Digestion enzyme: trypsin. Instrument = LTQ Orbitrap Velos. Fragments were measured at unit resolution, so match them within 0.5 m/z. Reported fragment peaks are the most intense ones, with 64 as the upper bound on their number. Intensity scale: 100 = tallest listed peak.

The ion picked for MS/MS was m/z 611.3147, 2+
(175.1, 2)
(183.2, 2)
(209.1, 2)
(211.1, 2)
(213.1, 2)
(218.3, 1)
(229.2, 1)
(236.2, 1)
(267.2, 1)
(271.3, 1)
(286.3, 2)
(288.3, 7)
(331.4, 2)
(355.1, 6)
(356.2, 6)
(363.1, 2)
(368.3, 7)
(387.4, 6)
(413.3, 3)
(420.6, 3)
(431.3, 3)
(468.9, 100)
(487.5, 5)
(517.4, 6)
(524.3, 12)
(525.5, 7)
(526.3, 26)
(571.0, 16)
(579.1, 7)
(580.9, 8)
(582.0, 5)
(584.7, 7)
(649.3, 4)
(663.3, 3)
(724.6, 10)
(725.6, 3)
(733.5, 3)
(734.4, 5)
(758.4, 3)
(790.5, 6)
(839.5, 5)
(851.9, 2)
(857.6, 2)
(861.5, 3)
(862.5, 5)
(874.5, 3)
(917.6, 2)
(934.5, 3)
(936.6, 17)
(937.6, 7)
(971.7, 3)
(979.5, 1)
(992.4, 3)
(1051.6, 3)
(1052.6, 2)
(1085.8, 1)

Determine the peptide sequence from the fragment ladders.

Taking the precursor at m/z 611.3147 with its charge of 2+, we get a neutral mass of 1220.615 Da.

The y-ion series, read from the C-terminus, with a start of 19.018 (water plus a proton):
y1 175.1: +156.1 = R
y2 288.3: +113.2 = L/I
y3 387.4: +99.1 = V
y4 524.3: +136.9 = H
y6 724.6: +200.3 = maybe A + E, or L/I + S, or T + V; order not shown
y7 839.5: +114.9 = D
y8 936.6: +97.1 = P
y9 1051.6: +115.0 = D
Subtract the last y ion from the whole peptide (MH+): 170.0 = maybe A + V, or G + L/I; order not shown

Stepping through the b ions from the N-terminus, beginning from a proton (1.007):
b? 286.3: +285.3 = maybe E + R, or V + W; order not shown
b? 934.5: +648.2 = a gap, not read here
Subtract the last b ion from the whole peptide (MH+, less water): 269.1 = maybe L/I + R; order not shown

Putting the steps together: [170.0]DPD[200.3]HVLR. This is not a full sequence. I and L are not distinguished.

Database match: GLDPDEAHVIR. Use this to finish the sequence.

GL accounts for the 170.0 gap (calc. 170.106).
EA accounts for the 200.3 gap (calc. 200.080).
Total: 1220.615 Da calculated, 1220.615 Da from the precursor.

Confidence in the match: very strong, 99%
Peaks accounted for:
468.9 → y(8) 2+
526.3 → y(9) 2+
936.6 → y(8)
524.3 → y(4)
724.6 → y(6)
288.3 → y(2)
937.6 → y(8) M+1
387.4 → y(3)
839.5 → y(7)
1051.6 → y(9)
725.6 → y(6) M+1
934.5 → b(9)
1052.6 → y(9) M+1
286.3 → b(3)
175.1 → y(1)